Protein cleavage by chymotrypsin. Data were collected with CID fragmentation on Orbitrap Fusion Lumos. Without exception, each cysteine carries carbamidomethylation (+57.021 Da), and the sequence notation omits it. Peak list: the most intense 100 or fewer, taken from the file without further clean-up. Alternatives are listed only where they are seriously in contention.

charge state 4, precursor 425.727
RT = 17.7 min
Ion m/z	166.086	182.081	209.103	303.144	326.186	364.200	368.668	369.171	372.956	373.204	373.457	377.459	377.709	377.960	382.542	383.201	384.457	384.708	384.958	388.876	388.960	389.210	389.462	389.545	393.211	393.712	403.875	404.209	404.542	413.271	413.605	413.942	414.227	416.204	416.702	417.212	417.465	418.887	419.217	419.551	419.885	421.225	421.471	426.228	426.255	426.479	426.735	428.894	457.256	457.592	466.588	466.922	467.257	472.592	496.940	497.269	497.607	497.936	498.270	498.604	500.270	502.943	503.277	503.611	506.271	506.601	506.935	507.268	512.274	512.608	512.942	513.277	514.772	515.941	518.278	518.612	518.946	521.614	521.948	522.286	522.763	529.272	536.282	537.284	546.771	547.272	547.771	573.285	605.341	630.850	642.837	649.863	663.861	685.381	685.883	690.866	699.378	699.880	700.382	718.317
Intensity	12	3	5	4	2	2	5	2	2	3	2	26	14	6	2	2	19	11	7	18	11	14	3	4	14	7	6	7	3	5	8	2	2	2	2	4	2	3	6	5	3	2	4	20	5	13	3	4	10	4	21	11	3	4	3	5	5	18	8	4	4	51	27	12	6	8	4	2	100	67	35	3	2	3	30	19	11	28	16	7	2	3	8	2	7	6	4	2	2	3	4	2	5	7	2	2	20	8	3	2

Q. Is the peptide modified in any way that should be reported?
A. No, none to report.

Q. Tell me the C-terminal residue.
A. F, that is, phenylalanine.

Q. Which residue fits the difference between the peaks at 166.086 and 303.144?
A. The gap amounts to 137.058; the matching residue is histidine (H) at residue mass 137.059.

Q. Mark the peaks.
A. 166.086 y1 +F; 303.144 y2 +H; 388.876 y9+++; 497.936 y12+++ +VID; 521.614 y13+++ +A; 209.103 b2 +HA; 536.282 b5 +VID; 326.186 b8+++ +RQR; 364.200 b9+++ +N; 642.837 b11++ +HG; 428.894 b11+++; 699.378 b12++ +I; 466.588 b12+++; 512.274 b13+++ +H; 690.866 b12-NH3++; 421.225 precursor-H2O++++; 421.471 precursor-NH3++++; 513.277 internal IDRQ; 389.210 y9+++ iso1; 389.545 y9+++ iso2; 466.922 b12+++ iso1; 467.257 b12+++ iso2; 498.270 y12+++ iso1; 498.604 y12+++ iso2; 512.608 b13+++ iso1; 512.942 b13+++ iso2; 521.948 y13+++ iso1; 522.286 y13+++ iso2; 537.284 b5 iso1; 699.880 b12++ iso1; 700.382 b12++ iso2

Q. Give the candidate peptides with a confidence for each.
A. HAVIDRQRNHGIHF - 99%

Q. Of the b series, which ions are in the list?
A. b2, b5, b8, b9, b11, b12 and b13.

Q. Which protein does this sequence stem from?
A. Ribulose bisphosphate carboxylase large chain (rbcL, P00877), residues 298 to 311.

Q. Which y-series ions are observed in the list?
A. y1, y2, y9, y12 and y13.

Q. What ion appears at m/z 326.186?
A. The signal at m/z 326.186 corresponds to b8+++, namely the first 8 residues (HAVIDRQR), charge 3+.